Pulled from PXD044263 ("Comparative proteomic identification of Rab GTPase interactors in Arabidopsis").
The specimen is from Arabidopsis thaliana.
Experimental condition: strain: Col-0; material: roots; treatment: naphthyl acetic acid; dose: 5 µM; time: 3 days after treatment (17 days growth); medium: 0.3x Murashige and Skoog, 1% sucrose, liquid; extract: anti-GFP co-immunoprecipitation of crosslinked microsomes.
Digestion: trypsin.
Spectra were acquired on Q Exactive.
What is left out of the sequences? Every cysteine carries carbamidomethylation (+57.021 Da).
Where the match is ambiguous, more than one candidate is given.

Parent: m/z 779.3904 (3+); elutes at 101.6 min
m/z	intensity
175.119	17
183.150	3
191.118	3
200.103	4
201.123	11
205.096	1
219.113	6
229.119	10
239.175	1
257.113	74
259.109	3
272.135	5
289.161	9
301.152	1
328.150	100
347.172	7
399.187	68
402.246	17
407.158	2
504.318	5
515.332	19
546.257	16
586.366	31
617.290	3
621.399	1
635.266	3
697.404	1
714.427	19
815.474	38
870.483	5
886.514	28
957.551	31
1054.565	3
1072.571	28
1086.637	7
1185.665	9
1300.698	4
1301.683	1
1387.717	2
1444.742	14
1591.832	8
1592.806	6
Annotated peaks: 175.119 is y1, 289.161 is y2, 402.246 is y3, 515.332 is y4, 586.366 is y5, 714.427 is y6, 815.474 is y7, 886.514 is y8, 957.551 is y9, 1072.571 is y10, 1185.665 is y11, 1300.698 is y12, 1387.717 is y13, 1444.742 is y14, 257.113 is b2, 328.150 is b3, 399.187 is b4, 546.257 is b5, 617.290 is b6, 272.135 is y2-NH3, 697.404 is y6-NH3, 1054.565 is y10-H2O, 229.119 is a2, 191.118 is int(AF-CO), 200.103 is int(AQ), 205.096 is int(FG), 219.113 is int(AF), 301.152 is int(ATQ), 347.172 is int(FAQ), 407.158 is int(FGSD)
First choice: [+27.9949]-EVAAFAQFGSDLDAATQALLNR
Match probability: 90%
Chemical formula: C102H158N28O35 | Theoretical neutral mass: 2335.1444 Da | Error: +2.1 ppm | Matched intensity: 91% | Bond coverage: 19 of 21 | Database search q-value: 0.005 | Observed mass: 2335.149 Da | Order not fixed by the main ion series: E1-V2, Q7-F8